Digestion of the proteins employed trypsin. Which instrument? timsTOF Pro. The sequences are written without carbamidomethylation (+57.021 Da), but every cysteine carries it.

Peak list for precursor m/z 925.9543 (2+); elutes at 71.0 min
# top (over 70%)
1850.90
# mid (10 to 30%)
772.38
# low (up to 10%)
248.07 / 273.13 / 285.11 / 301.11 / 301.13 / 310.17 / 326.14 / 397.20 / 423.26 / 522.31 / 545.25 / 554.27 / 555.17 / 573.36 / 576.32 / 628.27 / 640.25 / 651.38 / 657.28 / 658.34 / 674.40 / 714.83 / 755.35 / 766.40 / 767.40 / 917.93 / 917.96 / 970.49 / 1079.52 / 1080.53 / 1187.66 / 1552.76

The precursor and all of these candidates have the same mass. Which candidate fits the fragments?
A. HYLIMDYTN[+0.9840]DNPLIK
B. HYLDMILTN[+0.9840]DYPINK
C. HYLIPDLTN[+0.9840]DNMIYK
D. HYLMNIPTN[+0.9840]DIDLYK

D
Number of matched b and y ions: 2 for A, 1 for B, 4 for C and 10 for D.

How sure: 0.95
Fragment matches: 273.13 = a2; 301.13 = b2; 310.17 = y2; 423.26 = y3; 545.25 = b4; 651.38 = y5; 714.83 = b12^2; 755.35 = b6-17; 766.40 = y6; 772.38 = b6; 970.49 = b8; 1079.52 = y9; 1850.90 = p